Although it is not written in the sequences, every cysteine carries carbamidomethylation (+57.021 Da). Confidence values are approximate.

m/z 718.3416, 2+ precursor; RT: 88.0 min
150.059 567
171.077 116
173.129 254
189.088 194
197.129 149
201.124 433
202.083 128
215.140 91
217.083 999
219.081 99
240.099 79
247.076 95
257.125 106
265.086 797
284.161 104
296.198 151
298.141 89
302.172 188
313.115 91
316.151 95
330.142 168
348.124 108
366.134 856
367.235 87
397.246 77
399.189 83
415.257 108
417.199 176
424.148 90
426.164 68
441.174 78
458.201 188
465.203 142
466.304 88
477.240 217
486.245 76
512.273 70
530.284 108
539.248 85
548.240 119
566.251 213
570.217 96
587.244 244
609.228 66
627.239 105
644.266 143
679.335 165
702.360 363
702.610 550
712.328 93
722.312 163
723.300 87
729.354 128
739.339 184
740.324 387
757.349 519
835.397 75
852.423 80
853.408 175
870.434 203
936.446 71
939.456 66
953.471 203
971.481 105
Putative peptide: SNQQEGIITVTDM
ID confidence: secure, 99%
Mods: none | Molecular formula: C58H98N16O24S | Precursor error: +1.8 ppm | Intensity explained: 75% | Cleavages seen: 11 of 12 | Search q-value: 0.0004
Ions assigned: y1 (150.059); int(TV-CO) (173.129); int(TD-CO) (189.088); int(IT-H2O) (197.129); int(TV) (201.124); b2 (202.083); int(IT) (215.140); int(TD) (217.083); y2-H2O (247.076); int(QQ) (257.125); y2 (265.086); int(TVT-H2O) (284.161); int(VTD-H2O) (298.141); int(TVT) (302.172); b3-NH3 (313.115); int(VTD) (316.151); b3 (330.142); y3-H2O (348.124); y3 (366.134); int(ITVT) (415.257); int(TVTD) (417.199); b4-NH3 (441.174); b4 (458.201); y4 (465.203); y5-H2O (548.240); y5 (566.251); b5-NH3 (570.217); b5 (587.244); b6-NH3 (627.239); b6 (644.266); y6 (679.335); a7 (729.354); b7-H2O (739.339); b7-NH3 (740.324); b7 (757.349); b8-H2O (852.423); b8-NH3 (853.408); b8 (870.434); b9-H2O (953.471); b9 (971.481)

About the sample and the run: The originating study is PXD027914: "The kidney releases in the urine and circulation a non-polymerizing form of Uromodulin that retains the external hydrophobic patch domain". Sample: Homo sapiens. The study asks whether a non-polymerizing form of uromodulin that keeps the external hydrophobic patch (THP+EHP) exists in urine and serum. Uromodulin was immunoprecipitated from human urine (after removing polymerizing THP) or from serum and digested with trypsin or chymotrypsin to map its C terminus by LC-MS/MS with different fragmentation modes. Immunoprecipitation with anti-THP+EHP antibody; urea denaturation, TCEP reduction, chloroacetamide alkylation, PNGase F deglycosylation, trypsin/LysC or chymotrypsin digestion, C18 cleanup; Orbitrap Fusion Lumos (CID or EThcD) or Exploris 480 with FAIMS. Experimental condition: method: Orbitrap Fusion Lumos, chymotrypsin digest, EThcD. Peptides were generated by digestion with chymotrypsin. Fragmented by HCD.